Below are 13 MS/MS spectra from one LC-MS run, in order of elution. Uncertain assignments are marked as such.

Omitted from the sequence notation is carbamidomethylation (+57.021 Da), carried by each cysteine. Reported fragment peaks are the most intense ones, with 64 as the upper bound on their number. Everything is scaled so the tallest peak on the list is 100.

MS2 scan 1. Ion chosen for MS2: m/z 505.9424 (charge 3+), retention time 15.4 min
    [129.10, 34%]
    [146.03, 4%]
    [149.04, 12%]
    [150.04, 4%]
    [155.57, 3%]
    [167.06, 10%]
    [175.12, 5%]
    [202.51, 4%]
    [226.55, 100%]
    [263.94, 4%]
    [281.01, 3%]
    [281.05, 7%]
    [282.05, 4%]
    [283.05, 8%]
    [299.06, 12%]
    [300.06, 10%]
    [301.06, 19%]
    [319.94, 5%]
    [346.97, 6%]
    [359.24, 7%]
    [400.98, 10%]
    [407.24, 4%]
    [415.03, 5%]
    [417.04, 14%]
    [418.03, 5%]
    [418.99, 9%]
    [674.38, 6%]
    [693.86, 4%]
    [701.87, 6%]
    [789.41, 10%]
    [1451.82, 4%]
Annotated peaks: 175.12 y1, 359.24 y3, 674.38 y6, 789.41 y7, 701.87 y12++
Top hit: IKNENKDESVAIR
Reliability: good
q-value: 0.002
Precursor neutral mass: 1514.805 Da

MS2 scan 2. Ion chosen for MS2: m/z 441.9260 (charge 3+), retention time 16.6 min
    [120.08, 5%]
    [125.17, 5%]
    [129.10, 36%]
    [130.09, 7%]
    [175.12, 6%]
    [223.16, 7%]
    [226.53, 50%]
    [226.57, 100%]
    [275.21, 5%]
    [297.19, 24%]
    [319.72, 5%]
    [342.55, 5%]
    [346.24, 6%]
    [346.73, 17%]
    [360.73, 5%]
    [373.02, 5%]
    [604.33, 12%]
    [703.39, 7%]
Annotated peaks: 275.21 y2, 346.24 y3, 604.33 y5, 703.39 y6, 129.10 y1-H2O, 130.09 y1-NH3, 223.16 a2
Top hit: HIKEIVEEAKK
Reliability: good
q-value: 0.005
Precursor neutral mass: 1322.756 Da

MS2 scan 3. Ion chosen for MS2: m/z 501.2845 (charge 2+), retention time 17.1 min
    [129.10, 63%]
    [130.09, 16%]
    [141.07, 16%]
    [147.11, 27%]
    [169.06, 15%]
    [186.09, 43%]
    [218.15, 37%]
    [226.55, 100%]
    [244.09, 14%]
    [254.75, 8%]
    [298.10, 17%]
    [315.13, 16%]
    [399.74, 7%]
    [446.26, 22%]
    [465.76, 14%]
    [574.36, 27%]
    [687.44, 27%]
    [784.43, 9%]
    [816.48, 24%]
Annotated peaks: none made
Top hit: no reliable match
Precursor neutral mass: 1000.554 Da

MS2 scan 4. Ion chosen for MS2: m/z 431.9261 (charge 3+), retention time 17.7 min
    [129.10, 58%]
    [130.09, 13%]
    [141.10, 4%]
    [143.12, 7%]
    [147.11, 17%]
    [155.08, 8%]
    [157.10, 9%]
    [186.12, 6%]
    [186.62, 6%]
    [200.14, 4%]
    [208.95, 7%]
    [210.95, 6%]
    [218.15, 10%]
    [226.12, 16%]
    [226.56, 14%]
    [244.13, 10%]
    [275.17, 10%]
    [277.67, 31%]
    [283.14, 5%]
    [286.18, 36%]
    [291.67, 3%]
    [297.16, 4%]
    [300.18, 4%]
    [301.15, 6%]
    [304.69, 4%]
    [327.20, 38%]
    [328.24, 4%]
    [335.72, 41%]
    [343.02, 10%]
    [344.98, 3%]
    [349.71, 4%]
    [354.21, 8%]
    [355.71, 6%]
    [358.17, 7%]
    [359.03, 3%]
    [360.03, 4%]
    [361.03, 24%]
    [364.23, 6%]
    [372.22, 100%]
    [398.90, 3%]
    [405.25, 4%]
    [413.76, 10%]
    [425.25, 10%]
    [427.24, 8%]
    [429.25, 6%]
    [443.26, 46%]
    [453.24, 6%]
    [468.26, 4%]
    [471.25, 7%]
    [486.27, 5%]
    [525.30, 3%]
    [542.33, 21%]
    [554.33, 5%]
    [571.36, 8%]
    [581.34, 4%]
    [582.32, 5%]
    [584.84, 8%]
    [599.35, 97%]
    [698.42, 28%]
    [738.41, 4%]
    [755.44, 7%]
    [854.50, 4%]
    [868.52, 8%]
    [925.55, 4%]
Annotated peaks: 147.11 y1, 218.15 y2, 398.90 y10+++, 129.10 y1-H2O, 130.09 y1-NH3, 200.14 y2-H2O
Top hit: VHDKRVDILAK
Reliability: tentative
Precursor neutral mass: 1292.756 Da

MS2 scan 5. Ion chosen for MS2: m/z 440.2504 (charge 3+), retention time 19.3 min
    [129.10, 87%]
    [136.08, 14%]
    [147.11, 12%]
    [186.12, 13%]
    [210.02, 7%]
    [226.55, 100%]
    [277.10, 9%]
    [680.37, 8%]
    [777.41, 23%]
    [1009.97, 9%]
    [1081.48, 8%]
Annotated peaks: 147.11 y1, 680.37 y5, 777.41 y6, 186.12 b2, 129.10 y1-H2O, 136.08 imm(Y)
Top hit: GKIDKPYQELK
Reliability: good
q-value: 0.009
Precursor neutral mass: 1317.729 Da

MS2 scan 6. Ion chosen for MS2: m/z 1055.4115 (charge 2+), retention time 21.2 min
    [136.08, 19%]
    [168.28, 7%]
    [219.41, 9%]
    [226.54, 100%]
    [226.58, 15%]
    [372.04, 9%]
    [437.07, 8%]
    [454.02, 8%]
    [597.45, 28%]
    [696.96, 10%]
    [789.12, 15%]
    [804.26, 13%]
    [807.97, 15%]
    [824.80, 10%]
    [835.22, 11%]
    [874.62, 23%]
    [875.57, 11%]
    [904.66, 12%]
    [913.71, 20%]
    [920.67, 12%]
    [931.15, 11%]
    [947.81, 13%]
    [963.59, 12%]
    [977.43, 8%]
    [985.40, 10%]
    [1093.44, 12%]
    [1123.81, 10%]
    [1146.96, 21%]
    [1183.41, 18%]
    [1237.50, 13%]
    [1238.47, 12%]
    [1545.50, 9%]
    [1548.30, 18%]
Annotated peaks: none made
Top hit: unidentified
Precursor neutral mass: 2108.808 Da

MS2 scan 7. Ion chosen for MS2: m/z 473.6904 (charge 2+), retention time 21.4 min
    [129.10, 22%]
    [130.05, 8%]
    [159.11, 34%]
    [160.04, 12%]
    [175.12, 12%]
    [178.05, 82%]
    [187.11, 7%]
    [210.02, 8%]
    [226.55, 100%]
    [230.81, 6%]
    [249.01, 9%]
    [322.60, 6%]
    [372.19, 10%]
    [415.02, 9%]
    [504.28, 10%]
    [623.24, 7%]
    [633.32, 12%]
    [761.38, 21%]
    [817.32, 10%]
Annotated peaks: none made
Top hit: unidentified
Precursor neutral mass: 945.366 Da

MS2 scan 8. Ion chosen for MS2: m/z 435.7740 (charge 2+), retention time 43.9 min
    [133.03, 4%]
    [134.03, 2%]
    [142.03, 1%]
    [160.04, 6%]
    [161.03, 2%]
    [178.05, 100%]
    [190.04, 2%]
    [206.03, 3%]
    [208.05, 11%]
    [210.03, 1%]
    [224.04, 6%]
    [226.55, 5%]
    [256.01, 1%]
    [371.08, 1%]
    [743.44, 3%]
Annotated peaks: none made
Top hit: KEKLPAGK
Reliability: speculative
Precursor neutral mass: 869.533 Da

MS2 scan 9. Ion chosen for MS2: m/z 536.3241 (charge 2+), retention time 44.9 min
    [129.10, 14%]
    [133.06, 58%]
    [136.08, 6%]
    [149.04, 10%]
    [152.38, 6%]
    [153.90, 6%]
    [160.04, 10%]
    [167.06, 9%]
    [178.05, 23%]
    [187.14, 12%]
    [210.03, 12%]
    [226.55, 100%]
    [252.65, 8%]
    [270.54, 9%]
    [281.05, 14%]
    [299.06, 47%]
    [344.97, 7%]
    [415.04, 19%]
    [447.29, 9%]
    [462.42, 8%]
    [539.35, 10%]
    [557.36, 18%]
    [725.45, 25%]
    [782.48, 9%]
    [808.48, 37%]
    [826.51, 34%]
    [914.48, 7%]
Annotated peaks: none made
Top hit: none found
Precursor neutral mass: 1070.634 Da

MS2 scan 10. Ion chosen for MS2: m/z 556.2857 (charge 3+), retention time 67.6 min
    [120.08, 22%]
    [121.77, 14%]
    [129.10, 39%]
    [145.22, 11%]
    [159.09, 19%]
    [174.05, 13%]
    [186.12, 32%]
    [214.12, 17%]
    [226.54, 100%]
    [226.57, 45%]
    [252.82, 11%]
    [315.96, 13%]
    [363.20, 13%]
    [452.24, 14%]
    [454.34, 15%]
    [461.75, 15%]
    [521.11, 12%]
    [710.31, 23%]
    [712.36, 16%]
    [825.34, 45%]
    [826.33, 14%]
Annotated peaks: none made
Top hit: no peptide assigned
Precursor neutral mass: 1665.835 Da

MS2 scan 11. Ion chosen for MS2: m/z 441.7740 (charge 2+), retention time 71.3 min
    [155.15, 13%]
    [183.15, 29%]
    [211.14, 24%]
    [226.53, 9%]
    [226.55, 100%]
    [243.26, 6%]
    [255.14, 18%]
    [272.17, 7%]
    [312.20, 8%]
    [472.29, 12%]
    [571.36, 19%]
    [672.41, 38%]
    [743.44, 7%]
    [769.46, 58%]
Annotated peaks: none made
Top hit: unassigned
Precursor neutral mass: 881.533 Da

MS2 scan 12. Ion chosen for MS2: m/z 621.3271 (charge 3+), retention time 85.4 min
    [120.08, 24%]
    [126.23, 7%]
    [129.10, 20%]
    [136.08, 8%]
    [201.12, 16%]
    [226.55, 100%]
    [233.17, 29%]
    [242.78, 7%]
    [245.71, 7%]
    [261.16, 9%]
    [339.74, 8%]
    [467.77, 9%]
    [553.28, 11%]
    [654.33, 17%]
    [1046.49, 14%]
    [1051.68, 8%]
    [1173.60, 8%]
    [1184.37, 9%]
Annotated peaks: 553.28 y5, 654.33 y6, 1173.60 y10, 261.16 b2, 233.17 a2, 120.08 imm(F), 136.08 imm(Y)
Top hit: LFEVSIKDYLTGAYSR
Reliability: good
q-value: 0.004
Precursor neutral mass: 1860.959 Da

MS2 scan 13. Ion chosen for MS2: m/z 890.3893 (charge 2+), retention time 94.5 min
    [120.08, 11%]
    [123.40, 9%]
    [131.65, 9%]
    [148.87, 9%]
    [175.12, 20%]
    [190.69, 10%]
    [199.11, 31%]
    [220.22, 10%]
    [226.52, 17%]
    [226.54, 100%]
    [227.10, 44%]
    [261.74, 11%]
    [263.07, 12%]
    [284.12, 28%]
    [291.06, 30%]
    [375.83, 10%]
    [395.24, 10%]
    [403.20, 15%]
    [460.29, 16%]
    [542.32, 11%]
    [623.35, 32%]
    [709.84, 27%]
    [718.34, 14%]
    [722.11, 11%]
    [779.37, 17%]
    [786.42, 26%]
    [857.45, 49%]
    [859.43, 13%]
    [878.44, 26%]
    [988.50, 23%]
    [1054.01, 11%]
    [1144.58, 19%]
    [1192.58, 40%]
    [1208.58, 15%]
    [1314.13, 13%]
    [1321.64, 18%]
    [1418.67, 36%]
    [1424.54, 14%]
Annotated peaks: none made
Top hit: unknown
Precursor neutral mass: 1778.764 Da

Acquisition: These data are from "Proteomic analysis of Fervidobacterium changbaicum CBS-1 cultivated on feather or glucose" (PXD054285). Sample source (organism): Fervidobacterium changbaicum. Sample details: strain: CBS-1; genome: CP026721. Proteins were proteolysed with trypsin. The peptides were measured on Orbitrap Exploris 480.